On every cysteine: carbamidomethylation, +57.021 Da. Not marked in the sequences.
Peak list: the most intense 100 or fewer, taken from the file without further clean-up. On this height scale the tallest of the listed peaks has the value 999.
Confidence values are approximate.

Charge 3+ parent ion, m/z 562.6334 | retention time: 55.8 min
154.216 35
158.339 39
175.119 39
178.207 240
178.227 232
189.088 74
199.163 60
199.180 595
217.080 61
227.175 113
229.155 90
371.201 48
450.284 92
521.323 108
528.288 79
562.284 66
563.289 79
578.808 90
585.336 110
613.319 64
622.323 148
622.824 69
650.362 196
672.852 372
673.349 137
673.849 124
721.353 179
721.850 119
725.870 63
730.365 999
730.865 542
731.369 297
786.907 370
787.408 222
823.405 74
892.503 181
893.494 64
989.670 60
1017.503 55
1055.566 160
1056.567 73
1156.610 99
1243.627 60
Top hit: LLDTSTYK[GG]EAFRK (99%)
Calculated monoisotopic mass: 1684.8784 Da | Bond coverage: 10 of 12 | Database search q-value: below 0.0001 | From protein: Phosphomevalonate kinase (PMVK, Q15126) | Observed mass: 1684.878 Da | Residues whose order the peaks leave open: F11-K13
Interpreted peaks: int. TS at 189.088, a2 at 199.180, int. DT at 217.080, b2 at 227.175, y3 at 450.284, y4 at 521.323, y7(2+) at 528.288, y8(2+) at 578.808, b6-18 at 613.319, y9(2+) at 622.323, y9(2+) isotope at 622.824, y5 at 650.362, y10(2+) at 672.852, y10(2+) isotope at 673.349, y10(2+) 2nd isotope at 673.849, y11-18(2+) at 721.353, y11-18(2+) isotope at 721.850, y11(2+) at 730.365, y11(2+) isotope at 730.865, y11(2+) 2nd isotope at 731.369, y12(2+) at 786.907, y12(2+) isotope at 787.408, y6 at 892.503, y7 at 1055.566, y7 isotope at 1056.567, y8 at 1156.610, y9 at 1243.627

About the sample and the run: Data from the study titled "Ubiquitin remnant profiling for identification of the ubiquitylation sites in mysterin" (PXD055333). The biological source of the sample is Homo sapiens. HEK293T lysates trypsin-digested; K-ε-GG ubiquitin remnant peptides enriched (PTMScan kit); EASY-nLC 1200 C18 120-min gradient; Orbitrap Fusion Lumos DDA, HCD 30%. Recorded for this sample: strain: HEK293T; material: cells; genotype: mysterin RING finger and ATPase mutant (H4014N/K2426A/K2775A) overexpression; extract: K-ε-GG ubiquitin remnant peptide enrichment. Peptides were generated by digestion with trypsin. Which instrument and fragmentation? Orbitrap Fusion Lumos and HCD.